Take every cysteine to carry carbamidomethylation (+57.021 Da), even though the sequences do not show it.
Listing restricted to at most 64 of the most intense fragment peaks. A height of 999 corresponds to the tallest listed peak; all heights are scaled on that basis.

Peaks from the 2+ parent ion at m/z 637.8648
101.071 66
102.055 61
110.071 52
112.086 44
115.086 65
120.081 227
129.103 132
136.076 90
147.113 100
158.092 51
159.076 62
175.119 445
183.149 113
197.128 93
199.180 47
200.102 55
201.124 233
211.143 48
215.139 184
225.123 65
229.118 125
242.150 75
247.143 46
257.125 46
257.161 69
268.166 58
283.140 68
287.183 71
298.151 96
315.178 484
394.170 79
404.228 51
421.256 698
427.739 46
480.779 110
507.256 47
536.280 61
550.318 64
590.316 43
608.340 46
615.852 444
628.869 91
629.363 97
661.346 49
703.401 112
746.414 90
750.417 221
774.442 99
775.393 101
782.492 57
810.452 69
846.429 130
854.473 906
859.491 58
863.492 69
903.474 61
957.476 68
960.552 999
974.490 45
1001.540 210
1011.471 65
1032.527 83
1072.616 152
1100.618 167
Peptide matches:
1. TGRPITIDFVR (secure, 99%)
Modified residues: none | Chemical formula: C57H95N17O16 | Protein: Chromosomal replication initiator protein DnaA (dnaA, Q9KVX6) | Location: 350-360 | Species: Vibrio cholerae | Observed mass: 1273.715 Da
Peak assignments: 112.086 Imm-R-NH3, 120.081 Imm-F, 158.092 y1-NH3, 159.076 b2, 175.119 y1, 183.149 internal-PI-CO, 197.128 internal-IT-H2O, 201.124 internal-ID-CO, 211.143 internal-PI, 215.139 internal-IT, 229.118 internal-ID, 247.143 internal-FV, 257.161 y2-NH3, 287.183 a3, 298.151 b3-NH3, 315.178 b3, 404.228 y3-NH3, 421.256 y3, 427.739 b8++, 480.779 y8++, 536.280 y4, 550.318 y9-NH3++, 750.417 y6, 854.473 b8, 863.492 y7, 960.552 y8, 1001.540 b9, 1072.616 a10, 1100.618 b10

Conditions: This one is from Vibrio cholerae O1 biovar El Tor str. N16961. Sample conditions: strain: N16961; material: membrane fraction; fraction: gel band 10. Enzymatic digestion was performed using trypsin. Instrument = Orbitrap Fusion Lumos.